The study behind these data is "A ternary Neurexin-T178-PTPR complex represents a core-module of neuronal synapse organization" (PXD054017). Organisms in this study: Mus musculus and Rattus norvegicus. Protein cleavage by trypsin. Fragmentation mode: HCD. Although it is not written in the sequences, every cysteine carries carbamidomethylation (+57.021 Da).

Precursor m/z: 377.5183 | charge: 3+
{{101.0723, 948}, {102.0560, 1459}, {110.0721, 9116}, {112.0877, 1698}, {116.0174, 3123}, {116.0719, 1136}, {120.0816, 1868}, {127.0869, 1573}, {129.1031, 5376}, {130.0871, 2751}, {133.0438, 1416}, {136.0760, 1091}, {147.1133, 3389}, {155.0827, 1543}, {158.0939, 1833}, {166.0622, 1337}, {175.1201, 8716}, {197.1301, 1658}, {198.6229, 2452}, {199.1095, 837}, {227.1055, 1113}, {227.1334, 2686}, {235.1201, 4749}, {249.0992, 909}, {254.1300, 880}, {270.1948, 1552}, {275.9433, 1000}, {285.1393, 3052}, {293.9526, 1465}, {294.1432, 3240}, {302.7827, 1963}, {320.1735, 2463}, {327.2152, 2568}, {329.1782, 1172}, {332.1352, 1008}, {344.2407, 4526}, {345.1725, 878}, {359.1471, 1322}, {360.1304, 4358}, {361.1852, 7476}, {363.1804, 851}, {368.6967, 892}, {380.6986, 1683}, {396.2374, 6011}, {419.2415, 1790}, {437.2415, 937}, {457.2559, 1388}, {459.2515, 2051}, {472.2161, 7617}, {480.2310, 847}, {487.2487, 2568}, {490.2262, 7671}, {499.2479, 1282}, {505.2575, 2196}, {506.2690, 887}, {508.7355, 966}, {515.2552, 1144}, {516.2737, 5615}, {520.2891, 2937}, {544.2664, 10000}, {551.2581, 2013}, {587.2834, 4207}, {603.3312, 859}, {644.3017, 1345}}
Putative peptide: RLGCGPEGER
Match confidence: near certain, 99%
Modified residues: only the fixed ones
Formula: C44H75N17O16S
Calculated mass: 1129.5298 Da
Precursor mass error: +2.9 ppm
Intensity explained: 50%
Bonds covered: 7 of 9
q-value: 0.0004
Precursor neutral mass: 1129.533 Da
Order not fixed by the main ion series: R1-L2, G8-E9
Peak assignments: 175.1201 is y1 | 361.1852 is y3 | 490.2262 is y4 | 587.2834 is y5 | 294.1432 is y5^2 | 644.3017 is y6 | 270.1948 is b2 | 327.2152 is b3 | 487.2487 is b4 | 544.2664 is b5 | 158.0939 is y1-NH3 | 472.2161 is y4-H2O | 285.1393 is y5-H2O^2 | 127.0869 is b2-NH3^2 | 235.1201 is b4-H2O^2 | 459.2515 is a4 | 516.2737 is a5 | 155.0827 is internal GP | 199.1095 is internal PE-CO | 227.1055 is internal PE | 102.0560 is E immonium | 112.0877 is R-NH3 immonium | 133.0438 is C(cam) immonium